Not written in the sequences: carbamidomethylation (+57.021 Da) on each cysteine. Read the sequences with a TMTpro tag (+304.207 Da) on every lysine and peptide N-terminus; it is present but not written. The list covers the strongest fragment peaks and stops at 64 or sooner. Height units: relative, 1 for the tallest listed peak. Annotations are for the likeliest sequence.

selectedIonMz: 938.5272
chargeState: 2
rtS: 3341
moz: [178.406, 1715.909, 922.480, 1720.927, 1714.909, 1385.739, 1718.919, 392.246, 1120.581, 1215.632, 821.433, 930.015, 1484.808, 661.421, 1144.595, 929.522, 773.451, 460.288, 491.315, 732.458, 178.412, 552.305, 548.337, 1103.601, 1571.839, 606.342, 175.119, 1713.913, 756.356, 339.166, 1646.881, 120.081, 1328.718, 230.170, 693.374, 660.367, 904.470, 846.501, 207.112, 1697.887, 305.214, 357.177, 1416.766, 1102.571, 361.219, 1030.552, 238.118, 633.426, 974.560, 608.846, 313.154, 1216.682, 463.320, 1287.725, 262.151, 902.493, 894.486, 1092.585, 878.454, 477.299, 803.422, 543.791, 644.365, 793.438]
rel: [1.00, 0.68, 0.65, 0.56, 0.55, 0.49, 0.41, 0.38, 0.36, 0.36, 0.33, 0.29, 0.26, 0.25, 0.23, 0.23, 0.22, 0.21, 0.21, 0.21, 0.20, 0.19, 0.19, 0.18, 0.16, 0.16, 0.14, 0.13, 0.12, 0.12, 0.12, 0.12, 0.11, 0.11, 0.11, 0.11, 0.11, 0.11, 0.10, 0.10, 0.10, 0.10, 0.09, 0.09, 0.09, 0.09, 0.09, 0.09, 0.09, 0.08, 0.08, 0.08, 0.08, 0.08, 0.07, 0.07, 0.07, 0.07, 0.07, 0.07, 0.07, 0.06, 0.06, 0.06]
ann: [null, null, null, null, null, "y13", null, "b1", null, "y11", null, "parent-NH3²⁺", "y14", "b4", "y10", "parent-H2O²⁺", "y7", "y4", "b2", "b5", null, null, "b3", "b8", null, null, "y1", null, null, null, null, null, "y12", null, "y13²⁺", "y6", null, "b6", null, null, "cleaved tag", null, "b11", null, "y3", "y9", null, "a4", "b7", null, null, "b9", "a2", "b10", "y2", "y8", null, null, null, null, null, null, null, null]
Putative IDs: {"SVGLANQELAEVVSR": "99%"}
Elemental formula: C74[13C]7H139N21[15N]2O27; Monoisotopic mass: 1875.0386 Da; Explained intensity: 42%; Bonds covered: 14 of 14; Protein: Arginase-2, mitochondrial (ARG2, P78540); Species: Homo sapiens

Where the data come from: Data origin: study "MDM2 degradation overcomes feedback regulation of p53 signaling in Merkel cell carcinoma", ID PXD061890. The sample was taken from Homo sapiens. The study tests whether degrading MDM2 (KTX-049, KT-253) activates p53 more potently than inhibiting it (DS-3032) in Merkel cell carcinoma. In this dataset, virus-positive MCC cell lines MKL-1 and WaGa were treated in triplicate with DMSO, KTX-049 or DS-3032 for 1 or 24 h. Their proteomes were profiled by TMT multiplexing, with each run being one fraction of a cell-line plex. Enzyme: trypsin. Instrument: Orbitrap Fusion Lumos, HCD.